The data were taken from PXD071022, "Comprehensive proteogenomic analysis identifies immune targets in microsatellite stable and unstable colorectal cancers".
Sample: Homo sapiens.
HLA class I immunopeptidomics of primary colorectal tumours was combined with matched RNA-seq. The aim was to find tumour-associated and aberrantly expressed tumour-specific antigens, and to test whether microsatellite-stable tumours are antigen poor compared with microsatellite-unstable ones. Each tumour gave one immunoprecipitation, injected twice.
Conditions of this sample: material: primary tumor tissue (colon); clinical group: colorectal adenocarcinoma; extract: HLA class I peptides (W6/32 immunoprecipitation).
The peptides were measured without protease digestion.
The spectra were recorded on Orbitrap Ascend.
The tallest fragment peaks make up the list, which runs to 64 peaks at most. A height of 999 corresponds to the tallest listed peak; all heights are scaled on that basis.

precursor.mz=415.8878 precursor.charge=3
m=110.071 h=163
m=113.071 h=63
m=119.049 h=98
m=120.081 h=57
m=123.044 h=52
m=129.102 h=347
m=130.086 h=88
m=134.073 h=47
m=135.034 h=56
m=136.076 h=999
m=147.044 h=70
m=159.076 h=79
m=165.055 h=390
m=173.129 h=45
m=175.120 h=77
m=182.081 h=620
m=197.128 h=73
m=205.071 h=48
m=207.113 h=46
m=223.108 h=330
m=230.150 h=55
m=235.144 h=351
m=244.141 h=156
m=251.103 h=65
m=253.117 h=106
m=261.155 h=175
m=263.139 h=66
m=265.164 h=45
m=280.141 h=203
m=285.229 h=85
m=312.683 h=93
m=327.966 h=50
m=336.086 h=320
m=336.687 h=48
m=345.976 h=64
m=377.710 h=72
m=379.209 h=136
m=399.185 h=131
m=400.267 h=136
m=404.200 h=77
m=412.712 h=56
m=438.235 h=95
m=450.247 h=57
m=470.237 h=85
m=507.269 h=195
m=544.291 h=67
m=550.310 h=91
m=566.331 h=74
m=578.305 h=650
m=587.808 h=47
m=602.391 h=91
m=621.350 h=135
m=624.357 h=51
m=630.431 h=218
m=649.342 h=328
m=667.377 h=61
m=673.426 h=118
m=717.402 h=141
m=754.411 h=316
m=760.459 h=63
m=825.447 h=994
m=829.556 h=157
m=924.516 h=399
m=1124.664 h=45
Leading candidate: ASYVASTKYQK
Estimated probability: 0.99
Could also be: nothing close
Intensity explained: 34%; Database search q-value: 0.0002
Explained peaks:
- y1-H2O, 129.102
- y1-NH3, 130.086
- immonium Y, 136.076
- b2, 159.076
- y6++, 377.710
- y3, 438.235
- y9++, 544.291
- y4, 566.331
- y10++, 587.808
- y5, 667.377
- y6, 754.411
- y7, 825.447
- y8, 924.516
Likely also present: AAHVAGAAY (2+), giving y1 182.081, y2 253.117, b3 280.141, b4 379.209, b5 450.247, b6 507.269, b7 578.305, b8 649.342